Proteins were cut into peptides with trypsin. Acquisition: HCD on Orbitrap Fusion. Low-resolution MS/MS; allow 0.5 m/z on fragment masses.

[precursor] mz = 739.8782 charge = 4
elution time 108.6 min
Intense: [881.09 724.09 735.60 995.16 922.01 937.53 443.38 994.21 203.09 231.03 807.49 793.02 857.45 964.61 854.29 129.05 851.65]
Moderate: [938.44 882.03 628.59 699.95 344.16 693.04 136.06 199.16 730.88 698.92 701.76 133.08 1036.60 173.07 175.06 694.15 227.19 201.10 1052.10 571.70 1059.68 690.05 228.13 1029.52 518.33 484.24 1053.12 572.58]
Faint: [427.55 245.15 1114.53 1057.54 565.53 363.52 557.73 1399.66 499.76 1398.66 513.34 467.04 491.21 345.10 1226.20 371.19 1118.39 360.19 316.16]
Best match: none found
Precursor neutral mass: 2955.484 Da